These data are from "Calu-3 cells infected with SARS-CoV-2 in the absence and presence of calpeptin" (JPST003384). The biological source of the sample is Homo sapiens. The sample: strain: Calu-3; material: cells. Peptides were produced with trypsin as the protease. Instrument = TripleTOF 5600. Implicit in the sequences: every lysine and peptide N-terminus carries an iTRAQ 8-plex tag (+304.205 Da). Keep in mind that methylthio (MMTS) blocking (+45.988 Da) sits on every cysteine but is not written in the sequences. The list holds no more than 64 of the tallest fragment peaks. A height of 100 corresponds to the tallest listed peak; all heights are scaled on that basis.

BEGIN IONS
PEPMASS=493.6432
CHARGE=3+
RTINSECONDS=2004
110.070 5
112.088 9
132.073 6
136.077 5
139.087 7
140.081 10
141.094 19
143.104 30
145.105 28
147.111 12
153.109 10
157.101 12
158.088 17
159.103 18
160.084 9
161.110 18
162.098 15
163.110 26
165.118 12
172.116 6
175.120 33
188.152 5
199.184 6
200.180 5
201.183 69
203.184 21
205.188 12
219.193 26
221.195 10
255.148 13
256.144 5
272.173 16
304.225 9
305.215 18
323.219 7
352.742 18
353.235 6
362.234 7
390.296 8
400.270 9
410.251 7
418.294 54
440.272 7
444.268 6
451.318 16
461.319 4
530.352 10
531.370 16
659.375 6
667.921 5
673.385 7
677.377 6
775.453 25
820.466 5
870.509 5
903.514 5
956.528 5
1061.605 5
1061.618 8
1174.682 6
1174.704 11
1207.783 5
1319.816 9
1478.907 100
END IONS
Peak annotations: 175.120 [y1+ +R], 272.173 [y2+ +P], 352.742 [y3++ +K], 410.251 [y4++ +D], 1061.618 [y6+ +IE], 418.294 [b1+ +L], 531.370 [b2+ +I], 775.453 [b4+ +ED], 255.148 [y2-NH3+], 390.296 [a1+], 1478.907 [precursor+], 677.377 [internal EDK], 112.088 [imm. R-NH3]
Interpretation: LIEDKPR - secure, 98%
PTMs: only the fixed ones; Elemental formula: C52[13C]14H115N17[15N]2O18; Error: -0.0 ppm; Share of listed intensity explained: 34%; Bonds covered: 6 of 6; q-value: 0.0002; Precursor neutral mass: 1477.908 Da; Residues whose order the peaks leave open: none